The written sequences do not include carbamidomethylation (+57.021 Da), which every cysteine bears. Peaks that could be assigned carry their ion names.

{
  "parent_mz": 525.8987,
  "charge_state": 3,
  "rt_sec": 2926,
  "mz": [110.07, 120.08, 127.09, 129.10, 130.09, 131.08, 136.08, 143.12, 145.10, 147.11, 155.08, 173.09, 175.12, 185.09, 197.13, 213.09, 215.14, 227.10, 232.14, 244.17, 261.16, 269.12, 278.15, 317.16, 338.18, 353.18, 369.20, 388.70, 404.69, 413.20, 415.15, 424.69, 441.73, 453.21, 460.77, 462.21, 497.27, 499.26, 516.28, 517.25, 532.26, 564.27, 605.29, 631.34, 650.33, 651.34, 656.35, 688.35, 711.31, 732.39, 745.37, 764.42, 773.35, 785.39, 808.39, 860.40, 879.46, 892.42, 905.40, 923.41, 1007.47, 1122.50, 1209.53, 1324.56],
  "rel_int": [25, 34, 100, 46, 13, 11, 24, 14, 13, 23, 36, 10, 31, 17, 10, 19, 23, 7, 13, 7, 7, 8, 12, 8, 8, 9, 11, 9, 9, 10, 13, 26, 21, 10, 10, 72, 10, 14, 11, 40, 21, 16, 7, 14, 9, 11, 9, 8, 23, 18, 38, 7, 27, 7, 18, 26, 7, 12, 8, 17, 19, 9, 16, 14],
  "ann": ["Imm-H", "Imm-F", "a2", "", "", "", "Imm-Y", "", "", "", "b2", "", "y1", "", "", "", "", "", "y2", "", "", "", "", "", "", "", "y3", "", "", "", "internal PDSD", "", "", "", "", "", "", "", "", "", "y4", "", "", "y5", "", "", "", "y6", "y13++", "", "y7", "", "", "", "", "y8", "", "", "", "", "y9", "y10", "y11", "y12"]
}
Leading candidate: GPPDSDFDGGVYHGR - 99%
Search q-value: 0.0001; Precursor neutral mass: 1574.674 Da

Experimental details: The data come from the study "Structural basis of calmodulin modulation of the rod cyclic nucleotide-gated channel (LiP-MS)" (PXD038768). The biological source of the sample is Bos taurus. Sample conditions: material: rod outer segment membranes. Digestion: trypsin. The peptide ions were fragmented by HCD; the mass spectrometer was Orbitrap Exploris 480.